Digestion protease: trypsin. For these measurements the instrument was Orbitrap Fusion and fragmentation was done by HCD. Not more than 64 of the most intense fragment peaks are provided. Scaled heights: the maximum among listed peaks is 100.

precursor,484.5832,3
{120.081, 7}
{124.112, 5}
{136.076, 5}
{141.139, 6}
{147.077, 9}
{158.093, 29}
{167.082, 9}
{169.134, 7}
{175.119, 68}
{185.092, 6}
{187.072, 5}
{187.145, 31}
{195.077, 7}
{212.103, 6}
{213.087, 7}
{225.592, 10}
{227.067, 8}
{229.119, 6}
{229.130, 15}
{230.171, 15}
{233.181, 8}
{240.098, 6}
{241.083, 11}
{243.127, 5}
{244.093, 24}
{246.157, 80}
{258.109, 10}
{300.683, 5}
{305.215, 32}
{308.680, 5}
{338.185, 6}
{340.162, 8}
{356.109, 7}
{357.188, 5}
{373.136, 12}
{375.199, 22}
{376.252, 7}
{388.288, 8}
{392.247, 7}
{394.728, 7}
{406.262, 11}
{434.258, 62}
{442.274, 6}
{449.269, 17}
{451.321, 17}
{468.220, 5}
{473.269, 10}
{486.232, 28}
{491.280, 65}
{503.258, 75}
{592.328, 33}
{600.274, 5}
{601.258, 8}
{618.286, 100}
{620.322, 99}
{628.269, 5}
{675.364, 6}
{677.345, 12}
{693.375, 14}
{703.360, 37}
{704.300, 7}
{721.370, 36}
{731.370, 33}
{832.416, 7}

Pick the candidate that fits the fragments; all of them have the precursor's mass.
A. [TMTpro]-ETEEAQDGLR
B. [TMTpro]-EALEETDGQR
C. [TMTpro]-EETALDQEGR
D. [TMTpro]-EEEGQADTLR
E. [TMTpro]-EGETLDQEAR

Answer: E, [TMTpro]-EGETLDQEAR. Matched b and y ions stand at 2 for A, 2 for B, 2 for C, 3 for D and 11 for E.

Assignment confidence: 99%
Labelled peaks: 158.09 is y_1-NH3; 175.12 is y_1; 187.07 is int. GE; 229.12 is int. LD; 229.13 is y_2-NH3; 240.10 is int. QE-H2O; 243.13 is y_4-H2O++; 244.09 is int. DQ; 246.16 is y_2; 258.11 is int. QE; 305.22 is tag ion; 357.19 is y_3-H2O; 373.14 is int. DQE; 375.20 is y_3; 406.26 is a_1; 434.26 is b_1; 473.27 is b_2-H2O; 486.23 is y_4-NH3; 491.28 is b_2; 503.26 is y_4; 592.33 is a_3; 600.27 is y_5-H2O; 601.26 is y_5-NH3; 618.29 is y_5; 620.32 is b_3; 693.38 is a_4; 703.36 is b_4-H2O; 721.37 is b_4; 731.37 is y_6; 832.42 is y_7